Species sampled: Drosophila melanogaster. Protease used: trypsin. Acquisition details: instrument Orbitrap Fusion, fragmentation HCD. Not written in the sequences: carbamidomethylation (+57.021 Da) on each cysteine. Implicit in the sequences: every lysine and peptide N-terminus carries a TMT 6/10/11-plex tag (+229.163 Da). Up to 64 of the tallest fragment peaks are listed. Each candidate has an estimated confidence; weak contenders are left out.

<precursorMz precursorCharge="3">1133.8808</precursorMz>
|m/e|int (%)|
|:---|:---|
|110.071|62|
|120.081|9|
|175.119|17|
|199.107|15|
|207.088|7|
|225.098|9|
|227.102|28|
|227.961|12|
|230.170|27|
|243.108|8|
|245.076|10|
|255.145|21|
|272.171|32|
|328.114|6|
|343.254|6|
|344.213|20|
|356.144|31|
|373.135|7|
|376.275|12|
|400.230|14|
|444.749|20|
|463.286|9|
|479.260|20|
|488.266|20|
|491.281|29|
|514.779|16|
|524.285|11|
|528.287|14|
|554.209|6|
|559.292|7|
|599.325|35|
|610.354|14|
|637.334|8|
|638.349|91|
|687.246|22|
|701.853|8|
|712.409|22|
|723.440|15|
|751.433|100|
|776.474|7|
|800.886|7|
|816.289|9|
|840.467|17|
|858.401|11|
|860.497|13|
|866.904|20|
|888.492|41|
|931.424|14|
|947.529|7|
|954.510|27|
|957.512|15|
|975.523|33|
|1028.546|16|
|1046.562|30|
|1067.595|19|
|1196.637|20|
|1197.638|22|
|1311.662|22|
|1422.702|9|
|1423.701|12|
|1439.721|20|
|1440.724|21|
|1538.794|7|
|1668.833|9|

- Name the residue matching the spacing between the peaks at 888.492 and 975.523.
  The step is 87.031; serine (S) has residue mass 87.032 and matches it.

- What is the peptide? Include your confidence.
  NFFIHSAPEESEDEVQDELNQLAQQPR [very high, 99%]

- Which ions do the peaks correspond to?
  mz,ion
751.433,b4
638.349,b3
110.071,H immonium
888.492,b5
599.325,y5
975.523,b6
272.171,y2
356.144,int(PEE)
1046.562,b7
491.281,b2
227.102,int(PE)
230.170,whole tag
954.510,y8
1197.638,y10 iso1
712.409,y6
1311.662,y11
687.246,int(PEESED)
255.145,y2-NH3
1440.724,y12 iso1
1439.721,y12
479.260,b6-H2O^2
444.749,b5^2
866.904,b13^2
488.266,b6^2
1196.637,y10
344.213,b1
1067.595,y9
175.119,y1
840.467,y7
1028.546,b7-H2O
514.779,b7-H2O^2
199.107,int(PE-CO)
723.440,a4
957.512,b6-H2O
400.230,y3
931.424,b14^2
528.287,y4
610.354,a3
860.497,a5
1423.701,y12-NH3 iso1
245.076,int(ED)
463.286,a2
120.081,F immonium
225.098,int(HS)
1422.702,y12-NH3
243.108,int(NQ)
1538.794,y13
373.135,int(QDE)
947.529,a6
207.088,int(HS-H2O)

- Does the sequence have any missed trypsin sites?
  The peptide contains none.